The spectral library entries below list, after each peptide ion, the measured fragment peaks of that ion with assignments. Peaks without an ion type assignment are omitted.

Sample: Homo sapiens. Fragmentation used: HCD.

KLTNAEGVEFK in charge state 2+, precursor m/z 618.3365
1107.565[8] (y10) / 994.484[22] (y9) / 942.492[6] (b9) / 893.434[10] (y8) / 813.455[3] (b8)
779.397[6] (y7) / 714.384[2] (b7) / 708.354[5] (y6) / 657.360[2] (b6) / 609.320[8] (prec-H2O(2+))
579.312[4] (y5) / 440.251[1] (b4-NH3) / 423.226[5] (y3) / 405.214[2] (y3-H2O) / 343.232[2] (b3)
329.181[2] (b6(2+)) / 294.182[15] (y2) / 242.186[7] (b2) / 225.160[2] (b2-NH3) / 224.176[2] (b2-H2O)
147.113[18] (y1) / 130.087[10] (y1-NH3) / 129.103[100] (y1-H2O) / 120.081[32] (imm F) / 102.055[5] (imm E)
101.108[7] (a1) / 86.097[19] (imm L/I)
P(correct): 99%